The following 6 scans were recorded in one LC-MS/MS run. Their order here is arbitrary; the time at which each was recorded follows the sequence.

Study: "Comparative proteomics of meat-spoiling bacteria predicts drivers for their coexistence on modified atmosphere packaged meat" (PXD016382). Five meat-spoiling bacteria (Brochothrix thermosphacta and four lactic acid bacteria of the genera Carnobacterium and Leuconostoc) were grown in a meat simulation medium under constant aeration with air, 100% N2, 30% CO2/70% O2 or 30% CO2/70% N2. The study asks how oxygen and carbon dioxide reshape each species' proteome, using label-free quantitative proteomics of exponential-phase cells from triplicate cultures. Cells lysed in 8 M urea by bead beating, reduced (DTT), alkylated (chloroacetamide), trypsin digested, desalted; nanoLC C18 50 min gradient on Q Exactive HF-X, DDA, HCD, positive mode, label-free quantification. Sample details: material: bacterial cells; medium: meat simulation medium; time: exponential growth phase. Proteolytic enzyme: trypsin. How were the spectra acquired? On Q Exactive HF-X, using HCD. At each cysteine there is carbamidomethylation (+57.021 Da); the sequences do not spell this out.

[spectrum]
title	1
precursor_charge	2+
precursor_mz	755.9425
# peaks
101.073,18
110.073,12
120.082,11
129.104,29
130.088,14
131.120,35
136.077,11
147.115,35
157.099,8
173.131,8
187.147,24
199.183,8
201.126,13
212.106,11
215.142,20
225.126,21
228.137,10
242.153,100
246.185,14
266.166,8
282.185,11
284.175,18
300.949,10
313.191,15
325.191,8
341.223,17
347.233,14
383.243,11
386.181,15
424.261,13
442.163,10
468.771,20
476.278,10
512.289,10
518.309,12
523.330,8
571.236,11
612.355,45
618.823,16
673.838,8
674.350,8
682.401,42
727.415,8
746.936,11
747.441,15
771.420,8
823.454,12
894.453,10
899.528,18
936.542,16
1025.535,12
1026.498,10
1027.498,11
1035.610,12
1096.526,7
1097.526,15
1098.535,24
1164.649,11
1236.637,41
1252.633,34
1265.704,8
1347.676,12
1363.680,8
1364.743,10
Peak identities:
m/z 129.10: y1-H2O
m/z 130.09: y1-NH3
m/z 147.12: y1
m/z 246.19: y2
m/z 325.19: internal-IPN
m/z 347.23: y3
m/z 386.18: b3
m/z 424.26: internal-PNLV
m/z 468.77: b8²⁺
m/z 476.28: y4
m/z 518.31: b9²⁺
m/z 612.36: b5
m/z 746.94: precursor-H2O²⁺
m/z 747.44: precursor-H2O²⁺+i
m/z 823.45: b7
m/z 899.53: y8
m/z 936.54: b8
m/z 1035.61: b9
m/z 1164.65: b10
m/z 1265.70: b11
Possible sequences:
- RNDLIPNLVETVK (confident)
Likely co-fragmented peptide: LQVTVM[Oxidation]TIQPNDDIGLEVHK/3 at m/z 756.07, with b2 242.15, y2 284.18, b3 341.22, y3 383.24, y4 512.29, y6 682.40, y9 1025.54, y11 1236.64
RT (min): 51.4

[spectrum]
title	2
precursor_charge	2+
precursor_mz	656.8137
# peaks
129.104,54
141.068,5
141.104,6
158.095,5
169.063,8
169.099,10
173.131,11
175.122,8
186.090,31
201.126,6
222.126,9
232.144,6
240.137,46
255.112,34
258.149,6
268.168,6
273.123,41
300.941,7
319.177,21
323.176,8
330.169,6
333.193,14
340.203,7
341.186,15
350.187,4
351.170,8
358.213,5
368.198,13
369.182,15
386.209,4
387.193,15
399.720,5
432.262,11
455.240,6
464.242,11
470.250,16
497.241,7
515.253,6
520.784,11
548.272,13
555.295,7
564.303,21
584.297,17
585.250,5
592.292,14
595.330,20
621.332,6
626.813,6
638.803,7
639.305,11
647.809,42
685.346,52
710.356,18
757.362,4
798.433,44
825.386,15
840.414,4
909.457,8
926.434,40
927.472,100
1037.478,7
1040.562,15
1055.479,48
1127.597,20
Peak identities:
m/z 158.10: y1-NH3
m/z 175.12: y1
m/z 232.14: y2
m/z 240.14: b2-H2O
m/z 258.15: b2
m/z 319.18: y3
m/z 369.18: b3-H2O
m/z 387.19: b3
m/z 432.26: y4
m/z 592.29: y10²⁺
m/z 595.33: y5
m/z 647.81: precursor-H2O²⁺
m/z 710.36: y6
m/z 825.39: y7
m/z 926.43: y8
m/z 1037.48: y9-H2O
m/z 1055.48: y9
Possible sequences:
- EKETDDYISGR (confident)
RT (min): 28.6

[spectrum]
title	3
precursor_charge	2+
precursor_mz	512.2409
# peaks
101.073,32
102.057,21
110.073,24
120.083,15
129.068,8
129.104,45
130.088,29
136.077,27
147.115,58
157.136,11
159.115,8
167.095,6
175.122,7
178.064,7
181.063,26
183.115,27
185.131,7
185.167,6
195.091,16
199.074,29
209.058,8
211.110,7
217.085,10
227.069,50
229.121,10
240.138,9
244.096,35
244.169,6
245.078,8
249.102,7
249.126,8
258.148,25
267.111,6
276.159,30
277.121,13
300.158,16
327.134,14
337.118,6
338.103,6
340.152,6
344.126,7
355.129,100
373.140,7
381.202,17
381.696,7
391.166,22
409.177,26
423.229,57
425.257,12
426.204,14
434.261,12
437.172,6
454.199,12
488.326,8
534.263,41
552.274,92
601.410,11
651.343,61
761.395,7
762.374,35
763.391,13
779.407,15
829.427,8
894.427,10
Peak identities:
m/z 101.07: Q immonium
m/z 102.06: a1
m/z 120.08: F immonium
m/z 129.10: y1-H2O
m/z 130.09: y1-NH3
m/z 147.12: y1
m/z 211.11: internal-VE-H2O
m/z 217.09: a2
m/z 227.07: b2-H2O
m/z 229.12: internal-VE
m/z 244.10: internal-DQ
m/z 245.08: b2
m/z 249.13: internal-EF-CO
m/z 258.15: y2-H2O
m/z 276.16: y2
m/z 277.12: internal-EF
m/z 355.13: b3-H2O
m/z 373.14: b3
m/z 381.20: y6-H2O²⁺
m/z 381.70: y6-NH3²⁺
m/z 423.23: y3
m/z 454.20: b4-H2O
m/z 534.26: y4-H2O
m/z 552.27: y4
m/z 651.34: y5
m/z 761.40: y6-H2O
m/z 762.37: y6-NH3
m/z 779.41: y6
m/z 894.43: y7
Possible sequences:
- EDQVEFEK (confident)
RT (min): 32.2

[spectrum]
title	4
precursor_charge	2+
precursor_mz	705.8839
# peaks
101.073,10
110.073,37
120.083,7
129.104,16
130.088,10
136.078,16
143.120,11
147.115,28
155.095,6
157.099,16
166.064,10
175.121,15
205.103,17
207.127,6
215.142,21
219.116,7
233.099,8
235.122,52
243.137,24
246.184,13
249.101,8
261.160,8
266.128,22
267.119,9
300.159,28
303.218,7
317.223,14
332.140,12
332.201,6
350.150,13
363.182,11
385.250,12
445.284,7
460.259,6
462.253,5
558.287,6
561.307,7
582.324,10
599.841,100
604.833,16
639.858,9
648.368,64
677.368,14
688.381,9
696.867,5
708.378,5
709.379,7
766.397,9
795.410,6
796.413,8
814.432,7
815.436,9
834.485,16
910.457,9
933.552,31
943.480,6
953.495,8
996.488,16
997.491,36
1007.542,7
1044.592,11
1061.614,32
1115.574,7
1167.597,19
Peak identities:
m/z 101.07: Q immonium
m/z 110.07: H immonium
m/z 120.08: F immonium
m/z 129.10: y1-H2O
m/z 130.09: y1-NH3
m/z 147.12: y1
m/z 207.13: internal-PH-CO
m/z 235.12: internal-PH
m/z 246.18: y2
m/z 266.13: internal-HQ
m/z 317.22: y3
m/z 332.14: b3-H2O
m/z 350.15: b3
m/z 363.18: internal-PHQ
m/z 445.28: y4
m/z 462.25: internal-PHQV
m/z 599.84: y10²⁺
m/z 639.86: y11-NH3²⁺
m/z 648.37: y11²⁺
m/z 834.49: y7
m/z 933.55: y8
m/z 1044.59: y9-NH3
m/z 1061.61: y9
Possible sequences:
- DPHQVEFLQAVK (confident)
Likely co-fragmented peptide: LEGISNSFTGVER/2 at m/z 704.86, with y1 175.12, b2 243.14, b3 300.16, y4 460.26, y5 561.31, y6 708.38, y7 795.41, y9 996.49
RT (min): 45.2

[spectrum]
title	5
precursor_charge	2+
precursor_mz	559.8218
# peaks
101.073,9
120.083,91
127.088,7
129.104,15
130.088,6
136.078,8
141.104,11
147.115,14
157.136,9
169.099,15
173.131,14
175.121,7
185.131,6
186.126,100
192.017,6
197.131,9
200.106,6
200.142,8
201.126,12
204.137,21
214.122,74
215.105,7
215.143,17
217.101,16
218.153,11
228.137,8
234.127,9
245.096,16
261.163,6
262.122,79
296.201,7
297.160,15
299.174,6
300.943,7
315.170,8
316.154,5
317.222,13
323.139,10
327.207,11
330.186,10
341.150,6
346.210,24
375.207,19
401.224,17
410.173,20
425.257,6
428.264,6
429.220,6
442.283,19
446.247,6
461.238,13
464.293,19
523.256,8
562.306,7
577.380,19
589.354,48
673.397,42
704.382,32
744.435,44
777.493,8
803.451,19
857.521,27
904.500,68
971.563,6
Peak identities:
m/z 120.08: F immonium
m/z 129.10: y1-H2O
m/z 130.09: y1-NH3
m/z 147.12: y1
m/z 200.11: internal-GAA
m/z 200.14: y2-H2O
m/z 201.13: y2-NH3
m/z 218.15: y2
m/z 234.13: a2
m/z 245.10: b2-NH3
m/z 262.12: b2
m/z 299.17: internal-NLA
m/z 346.21: y4
m/z 375.21: b3
m/z 429.22: b4-NH3
m/z 446.25: b4
m/z 461.24: y5
m/z 673.40: y7
m/z 744.44: y8
m/z 857.52: y9
m/z 971.56: y10
Possible sequences:
- FNLAIVDGAAK (confident)
Likely co-fragmented peptide: NVTVDFPLGR/2 at m/z 559.31, with y1 175.12, b2 214.12, b3 315.17, y4 442.28, y5 589.35, y6 704.38, y7 803.45, y8 904.50
RT (min): 50.8

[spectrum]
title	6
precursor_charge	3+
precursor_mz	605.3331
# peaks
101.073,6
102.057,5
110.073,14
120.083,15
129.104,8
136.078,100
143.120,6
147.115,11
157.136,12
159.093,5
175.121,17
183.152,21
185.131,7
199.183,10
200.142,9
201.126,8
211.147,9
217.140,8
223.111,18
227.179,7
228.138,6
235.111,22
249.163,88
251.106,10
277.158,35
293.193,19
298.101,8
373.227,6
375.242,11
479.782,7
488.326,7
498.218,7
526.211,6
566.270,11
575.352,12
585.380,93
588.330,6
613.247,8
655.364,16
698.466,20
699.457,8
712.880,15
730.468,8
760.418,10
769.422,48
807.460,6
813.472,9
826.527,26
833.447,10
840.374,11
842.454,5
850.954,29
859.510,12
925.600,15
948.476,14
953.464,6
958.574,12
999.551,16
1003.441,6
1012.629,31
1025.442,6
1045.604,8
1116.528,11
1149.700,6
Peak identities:
m/z 101.07: Q immonium
m/z 110.07: H immonium
m/z 136.08: Y immonium
m/z 175.12: y1
m/z 183.15: internal-LP-CO
m/z 200.14: internal-VQ-CO
m/z 201.13: internal-TV
m/z 211.15: internal-LP
m/z 228.14: internal-VQ
m/z 249.16: a2
m/z 277.16: b2
m/z 293.19: y5²⁺
m/z 298.10: internal-CH
m/z 375.24: y3
m/z 488.33: y4
m/z 526.21: internal-LDCH
m/z 575.35: y10²⁺
m/z 585.38: y5
m/z 655.36: y11²⁺
m/z 698.47: y6
m/z 712.88: y12²⁺
m/z 760.42: y13-H2O²⁺
m/z 769.42: y13²⁺
m/z 826.53: y7
m/z 850.95: y14²⁺
m/z 925.60: y8
m/z 1012.63: y9
m/z 1116.53: b9
Possible sequences:
- IYLDCHSVQLPLTVR (confident)
RT (min): 52.8